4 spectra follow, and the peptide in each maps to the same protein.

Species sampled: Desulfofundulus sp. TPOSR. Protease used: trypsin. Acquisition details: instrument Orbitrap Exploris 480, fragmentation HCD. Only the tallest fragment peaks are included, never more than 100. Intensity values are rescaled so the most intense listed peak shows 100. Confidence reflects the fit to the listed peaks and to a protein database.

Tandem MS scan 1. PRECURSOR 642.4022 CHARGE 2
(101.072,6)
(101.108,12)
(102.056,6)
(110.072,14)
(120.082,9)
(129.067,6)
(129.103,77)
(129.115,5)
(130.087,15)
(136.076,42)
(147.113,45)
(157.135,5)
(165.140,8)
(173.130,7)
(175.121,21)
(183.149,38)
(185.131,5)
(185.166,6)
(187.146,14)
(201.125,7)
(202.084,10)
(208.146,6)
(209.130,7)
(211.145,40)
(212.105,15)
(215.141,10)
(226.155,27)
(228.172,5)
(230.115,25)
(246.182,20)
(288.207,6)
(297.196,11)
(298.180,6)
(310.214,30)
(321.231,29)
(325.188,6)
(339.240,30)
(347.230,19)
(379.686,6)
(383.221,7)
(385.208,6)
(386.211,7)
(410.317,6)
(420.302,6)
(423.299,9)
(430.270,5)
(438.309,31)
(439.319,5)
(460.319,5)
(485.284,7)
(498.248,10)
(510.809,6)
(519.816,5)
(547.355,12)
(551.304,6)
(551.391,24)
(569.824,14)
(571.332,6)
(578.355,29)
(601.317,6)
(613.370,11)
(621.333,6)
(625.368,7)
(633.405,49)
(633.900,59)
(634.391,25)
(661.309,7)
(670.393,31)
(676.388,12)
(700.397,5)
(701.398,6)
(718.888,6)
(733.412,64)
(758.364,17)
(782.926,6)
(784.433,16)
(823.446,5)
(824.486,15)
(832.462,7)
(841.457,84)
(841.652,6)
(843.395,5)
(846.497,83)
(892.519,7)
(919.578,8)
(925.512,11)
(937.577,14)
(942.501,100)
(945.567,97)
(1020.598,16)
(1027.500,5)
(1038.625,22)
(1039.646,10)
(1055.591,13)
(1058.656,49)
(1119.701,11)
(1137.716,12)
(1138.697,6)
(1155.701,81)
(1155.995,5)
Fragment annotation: 147.11 [y1 +K]; 246.18 [y2 +V]; 347.23 [y3 +T]; 460.32 [y4 +I]; 547.36 [y5 +S]; 676.39 [y6 +E]; 733.41 [y7 +G]; 846.50 [y8 +I]; 945.57 [y9 +V]; 1058.66 [y10 +I]; 1155.70 [y11 +P]; 578.36 [y11^2]; 226.16 [b2 +KP]; 339.24 [b3 +I]; 438.31 [b4 +V]; 551.39 [b5 +I]; 824.49 [b8 +GES]; 937.58 [b9 +I]; 1038.63 [b10 +T]; 519.82 [b10^2]; 129.10 [y1-18]; 130.09 [y1-17]; 228.17 [y2-18]; 208.15 [b2-18]; 209.13 [b2-17]; 321.23 [b3-18]; 420.30 [b4-18]; 510.81 [b10-18^2]; 101.11 [a1]; 410.32 [a4]; 633.41 [precursor-18^2]; 173.13 [SI-28 internal]; 183.15 [PI-28 internal]; 187.15 [IT-28 internal]; 201.13 [SI internal]; 211.15 [PI internal]; 215.14 [IT internal]; 310.21 [PIV internal]; 423.30 [PIVI internal]; 102.06 [imm. E]
First choice: KPIVIGESITVK, high
Probable second peptide in the scan: GATLTGNGPEVLR (2+, m/z 642.85): 129.07 [b2]; 175.12 [y1]; 230.12 [b3]; 613.37 [y5]; 670.39 [y6]; 784.43 [y7]; 841.46 [y8]; 942.50 [y9]; 1055.59 [y10]

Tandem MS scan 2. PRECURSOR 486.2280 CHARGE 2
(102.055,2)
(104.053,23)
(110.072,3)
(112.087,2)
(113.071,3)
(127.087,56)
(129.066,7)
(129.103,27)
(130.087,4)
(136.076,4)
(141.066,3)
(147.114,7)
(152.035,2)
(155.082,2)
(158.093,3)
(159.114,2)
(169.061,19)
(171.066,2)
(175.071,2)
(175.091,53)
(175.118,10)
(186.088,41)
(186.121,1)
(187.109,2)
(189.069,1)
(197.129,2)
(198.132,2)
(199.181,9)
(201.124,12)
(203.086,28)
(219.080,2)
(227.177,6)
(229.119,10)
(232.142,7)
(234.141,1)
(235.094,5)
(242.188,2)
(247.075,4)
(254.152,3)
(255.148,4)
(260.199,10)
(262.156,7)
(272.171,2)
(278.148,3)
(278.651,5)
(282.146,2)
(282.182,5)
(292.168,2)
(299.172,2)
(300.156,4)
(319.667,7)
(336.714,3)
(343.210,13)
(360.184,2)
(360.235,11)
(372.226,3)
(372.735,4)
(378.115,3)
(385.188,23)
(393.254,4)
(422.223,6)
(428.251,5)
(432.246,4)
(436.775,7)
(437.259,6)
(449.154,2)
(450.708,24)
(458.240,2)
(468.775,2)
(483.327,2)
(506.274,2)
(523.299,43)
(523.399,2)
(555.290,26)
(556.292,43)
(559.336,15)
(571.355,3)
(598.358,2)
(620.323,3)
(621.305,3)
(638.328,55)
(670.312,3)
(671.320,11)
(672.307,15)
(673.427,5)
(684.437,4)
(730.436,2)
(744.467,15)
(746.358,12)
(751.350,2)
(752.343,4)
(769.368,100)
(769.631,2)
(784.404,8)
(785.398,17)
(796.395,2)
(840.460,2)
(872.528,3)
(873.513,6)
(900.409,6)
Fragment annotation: 175.12 [y1 +R]; 232.14 [y2 +G]; 360.24 [y3 +K]; 523.30 [y4 +Y]; 262.16 [y4^2]; 638.33 [y5 +D]; 319.67 [y5^2]; 769.37 [y6 +M]; 385.19 [y6^2]; 900.41 [y7 +M]; 450.71 [y7^2]; 203.09 [b2 +AM]; 449.15 [b4 +MD]; 158.09 [y1-17]; 343.21 [y3-17]; 506.27 [y4-17]; 620.32 [y5-18]; 621.31 [y5-17]; 752.34 [y6-17]; 175.09 [a2]; 219.08 [MD-28 internal]; 247.08 [MD internal]; 292.17 [YK internal]; 378.12 [MMD internal]; 104.05 [imm. M]; 112.09 [imm. R-17]; 136.08 [imm. Y]
First choice: AMMDYKGR, high

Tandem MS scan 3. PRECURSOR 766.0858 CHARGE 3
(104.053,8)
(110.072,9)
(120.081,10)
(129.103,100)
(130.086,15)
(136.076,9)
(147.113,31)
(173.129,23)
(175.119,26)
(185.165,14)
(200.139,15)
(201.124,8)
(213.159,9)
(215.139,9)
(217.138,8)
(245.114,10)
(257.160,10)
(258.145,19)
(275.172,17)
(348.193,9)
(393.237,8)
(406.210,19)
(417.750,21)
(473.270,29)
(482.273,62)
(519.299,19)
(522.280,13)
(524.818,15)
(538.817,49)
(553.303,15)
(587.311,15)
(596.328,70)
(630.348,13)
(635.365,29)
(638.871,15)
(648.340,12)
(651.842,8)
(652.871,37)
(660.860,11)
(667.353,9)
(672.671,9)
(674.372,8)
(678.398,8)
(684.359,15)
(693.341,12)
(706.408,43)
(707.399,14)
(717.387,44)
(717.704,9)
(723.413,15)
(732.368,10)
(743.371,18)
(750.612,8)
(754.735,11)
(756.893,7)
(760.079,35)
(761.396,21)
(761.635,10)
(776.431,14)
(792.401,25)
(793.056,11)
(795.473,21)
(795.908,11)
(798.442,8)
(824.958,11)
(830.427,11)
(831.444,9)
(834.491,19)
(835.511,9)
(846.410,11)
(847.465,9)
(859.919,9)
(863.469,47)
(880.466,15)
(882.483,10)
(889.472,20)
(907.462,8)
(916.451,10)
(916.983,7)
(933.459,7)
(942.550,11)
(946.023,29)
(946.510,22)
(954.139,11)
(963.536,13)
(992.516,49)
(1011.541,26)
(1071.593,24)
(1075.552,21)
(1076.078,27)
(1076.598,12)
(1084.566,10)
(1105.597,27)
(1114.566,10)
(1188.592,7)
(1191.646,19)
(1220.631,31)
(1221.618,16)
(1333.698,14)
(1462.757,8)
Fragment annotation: 147.11 [y1 +K]; 275.17 [y2 +Q]; 406.21 [y3 +M]; 519.30 [y4 +L]; 648.34 [y5 +E]; 776.43 [y6 +K]; 863.47 [y7 +S]; 992.52 [y8 +E]; 1105.60 [y9 +I]; 553.30 [y9^2]; 1220.63 [y10 +D]; 1333.70 [y11 +L]; 667.35 [y11^2]; 1462.76 [y12 +E]; 795.91 [y13^2 +K]; 831.44 [y14^2 +A]; 393.24 [b3 +RVH]; 522.28 [b4 +E]; 635.37 [b5 +L]; 706.41 [b6 +A]; 834.49 [b7 +K]; 417.75 [b7^2]; 963.54 [b8 +E]; 482.27 [b8^2]; 538.82 [b9^2 +L]; 1191.65 [b10 +D]; 596.33 [b10^2]; 652.87 [b11^2 +I]; 717.39 [b12^2 +E]; 824.96 [b14^2 +SK]; 889.47 [b15^2 +E]; 946.02 [b16^2 +L]; 1011.54 [b17^2 +M]; 1075.55 [b18^2 +Q]; 129.10 [y1-18]; 130.09 [y1-17]; 257.16 [y2-18]; 258.15 [y2-17]; 946.51 [b8-17]; 473.27 [b8-18^2]; 587.31 [b10-18^2]; 880.47 [b15-18^2]; 760.08 [precursor-18^3]; 200.14 [AK internal]; 104.05 [imm. M]; 110.07 [imm. H]
First choice: RVHELAKELDIESKELMQK, high

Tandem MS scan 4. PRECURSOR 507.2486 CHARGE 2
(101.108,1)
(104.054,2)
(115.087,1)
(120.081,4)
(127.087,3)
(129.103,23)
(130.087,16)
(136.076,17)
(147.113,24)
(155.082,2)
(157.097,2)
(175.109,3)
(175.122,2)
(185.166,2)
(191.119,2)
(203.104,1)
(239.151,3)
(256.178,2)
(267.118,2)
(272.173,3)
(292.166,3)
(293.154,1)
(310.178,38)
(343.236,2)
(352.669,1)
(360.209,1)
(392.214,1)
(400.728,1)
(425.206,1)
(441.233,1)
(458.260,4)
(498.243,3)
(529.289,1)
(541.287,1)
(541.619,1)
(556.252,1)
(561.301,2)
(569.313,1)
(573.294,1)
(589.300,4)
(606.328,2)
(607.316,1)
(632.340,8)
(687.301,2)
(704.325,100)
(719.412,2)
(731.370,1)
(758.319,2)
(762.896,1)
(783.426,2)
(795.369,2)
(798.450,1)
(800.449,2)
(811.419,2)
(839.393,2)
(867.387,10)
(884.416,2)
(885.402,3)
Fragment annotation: 147.11 [y1 +K]; 310.18 [y2 +Y]; 425.21 [y3 +D]; 556.25 [y4 +M]; 758.32 [y6 +AM]; 256.18 [b2 +VR]; 458.26 [b4 +AM]; 589.30 [b5 +M]; 704.33 [b6 +D]; 352.67 [b6^2]; 867.39 [b7 +Y]; 129.10 [y1-18]; 130.09 [y1-17]; 292.17 [y2-18]; 293.15 [y2-17]; 239.15 [b2-17]; 441.23 [b4-17]; 687.30 [b6-17]; 561.30 [a5]; 839.39 [a7]; 498.24 [precursor-18^2]; 101.11 [imm. K]; 104.05 [imm. M]; 136.08 [imm. Y]
First choice: VRAMMDYK, fairly high

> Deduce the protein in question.
Translation initiation factor IF-2 (infB, A0A1M6B4N7, Desulfofundulus thermosubterraneus).

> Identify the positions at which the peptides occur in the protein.
RVHELAKELDIESKELMQK (5-23), KPIVIGESITVK (267-278), VRAMMDYK (566-573), AMMDYKGR (568-575).

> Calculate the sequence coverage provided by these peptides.
Coverage: 41 of 851 residues, 5%.